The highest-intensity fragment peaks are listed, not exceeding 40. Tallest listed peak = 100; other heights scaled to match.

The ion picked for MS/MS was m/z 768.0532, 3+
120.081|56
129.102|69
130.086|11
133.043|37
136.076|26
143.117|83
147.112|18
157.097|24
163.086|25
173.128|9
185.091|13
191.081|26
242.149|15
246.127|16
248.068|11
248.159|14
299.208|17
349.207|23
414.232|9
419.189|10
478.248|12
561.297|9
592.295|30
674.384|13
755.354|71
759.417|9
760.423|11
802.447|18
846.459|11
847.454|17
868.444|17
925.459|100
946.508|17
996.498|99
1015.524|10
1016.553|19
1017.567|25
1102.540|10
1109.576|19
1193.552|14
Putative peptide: (cam)-IKDFLQGSSC(cam)IAGIYNETTK
How sure: about even, 50%
Runners-up: IK(cam)DFLQGSSC(cam)IAGIYNETTK (less likely, 20%)
Same sequence; the site is what is uncertain.
Neutral mass: 2301.138 Da
Annotation under the best match: 120.08 F immonium, 129.10 y1-H2O+, 130.09 y1-NH3+, 133.04 C(cam) immonium, 136.08 Y immonium, 143.12 a1+, 147.11 y1+, 242.15 int LQ, 248.07 int SC(cam), 248.16 y2+, 299.21 b2+, 349.21 y3+, 414.23 b3+, 478.25 y4+, 561.30 b4+, 592.30 y5+, 674.38 b5+, 755.35 y6+, 802.45 b6+, 868.44 y7+, 925.46 y8+, 946.51 b8+, 996.50 y9+, 1015.52 b9-H2O+, 1109.58 y10+, 1193.55 b10+

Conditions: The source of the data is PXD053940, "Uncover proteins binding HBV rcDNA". Organism: Homo sapiens. The sample: strain: HepG2-NTCP-K7; material: cell extract; time: 5 min; extract: streptavidin bead pull-down, urea elution. Protease for the digest: trypsin. Instrument = Orbitrap Exploris 480; fragmentation = HCD.